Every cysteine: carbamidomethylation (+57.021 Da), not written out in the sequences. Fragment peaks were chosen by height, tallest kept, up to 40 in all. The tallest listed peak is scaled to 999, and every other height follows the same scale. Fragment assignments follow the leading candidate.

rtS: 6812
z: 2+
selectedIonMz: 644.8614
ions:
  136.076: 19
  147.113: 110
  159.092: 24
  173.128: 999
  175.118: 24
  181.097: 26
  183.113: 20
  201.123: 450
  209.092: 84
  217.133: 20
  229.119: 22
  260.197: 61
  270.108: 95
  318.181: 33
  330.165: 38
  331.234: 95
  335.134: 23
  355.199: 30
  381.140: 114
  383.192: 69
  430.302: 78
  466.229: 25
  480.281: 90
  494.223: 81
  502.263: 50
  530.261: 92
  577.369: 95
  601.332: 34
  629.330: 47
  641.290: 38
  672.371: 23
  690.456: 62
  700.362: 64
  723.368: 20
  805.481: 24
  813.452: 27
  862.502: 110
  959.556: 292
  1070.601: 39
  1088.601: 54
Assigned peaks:
- 147.113: y1
- 260.197: y2
- 331.234: y3
- 430.302: y4
- 577.369: y5
- 690.456: y6
- 805.481: y7
- 862.502: y8
- 959.556: y9
- 480.281: y9(2+)
- 1088.601: y10
- 201.123: b2
- 330.165: b3
- 183.113: b2-H2O
- 466.229: b5-H2O
- 173.128: a2
- 229.119: internal VE
- 270.108: internal PGD
- 318.181: internal FVA
- 383.192: internal VEPG
- 530.261: internal PGDLF
- 629.330: internal PGDLFV
Candidate sequences:
  TVEPGDLFVALK	near certain, 99%
Formula: C60H97N13O18
Bonds covered: 10 of 11
Protein's organism: Cupriavidus metallidurans
Measured neutral mass: 1287.708 Da
Order taken from the database: T1-V2

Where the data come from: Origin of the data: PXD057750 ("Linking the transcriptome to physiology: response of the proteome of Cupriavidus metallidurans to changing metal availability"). Sample from Cupriavidus metallidurans CH34. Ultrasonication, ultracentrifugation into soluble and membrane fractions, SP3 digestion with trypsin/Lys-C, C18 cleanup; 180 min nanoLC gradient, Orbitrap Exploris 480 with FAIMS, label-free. Sample conditions: medium: Tris-buffered mineral salt medium with sodium gluconate. Digestion was done with trypsin. Fragmentation: HCD; instrument: Orbitrap Exploris 480.